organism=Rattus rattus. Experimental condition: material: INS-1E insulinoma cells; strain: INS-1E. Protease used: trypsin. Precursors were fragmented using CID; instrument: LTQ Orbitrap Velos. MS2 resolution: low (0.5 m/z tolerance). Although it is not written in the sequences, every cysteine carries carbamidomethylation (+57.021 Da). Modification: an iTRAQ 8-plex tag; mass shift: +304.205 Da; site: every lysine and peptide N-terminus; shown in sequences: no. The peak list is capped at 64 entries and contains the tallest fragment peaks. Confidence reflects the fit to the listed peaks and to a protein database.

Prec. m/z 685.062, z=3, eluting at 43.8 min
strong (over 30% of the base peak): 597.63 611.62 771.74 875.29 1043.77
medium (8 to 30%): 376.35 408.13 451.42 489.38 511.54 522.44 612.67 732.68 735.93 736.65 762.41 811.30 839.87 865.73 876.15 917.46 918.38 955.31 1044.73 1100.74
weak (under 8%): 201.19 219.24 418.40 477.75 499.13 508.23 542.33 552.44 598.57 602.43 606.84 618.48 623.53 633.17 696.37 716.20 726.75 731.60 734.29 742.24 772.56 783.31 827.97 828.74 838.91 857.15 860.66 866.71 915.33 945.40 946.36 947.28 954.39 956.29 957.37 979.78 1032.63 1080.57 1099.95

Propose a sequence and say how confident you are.
1. AIIEEGDREIATK: 0.99

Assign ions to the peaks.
{"y1": 451.42, "y2": 552.44, "y3": 623.53, "y4": 736.65, "y5": 865.73, "y6++": 511.54, "y8++": 597.63, "y10++": 726.75, "y11++": 783.31, "y11+++": 522.44, "y12++": 839.87, "b1": 376.35, "b2": 489.38, "b3": 602.43, "b4": 731.60, "b5": 860.66, "b6": 917.46, "b7": 1032.63, "b10++": 716.20}

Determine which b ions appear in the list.
b1, b2, b3, b4, b5, b6, b7 and b10.

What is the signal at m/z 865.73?
The signal at m/z 865.73 corresponds to y5, namely the last 5 residues (EIATK), charge 1+.

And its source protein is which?
DnaJ heat shock protein family (Hsp40) member C13 (Dnajc13, A0A8I6AFJ7, Rattus norvegicus), residues 587 to 599.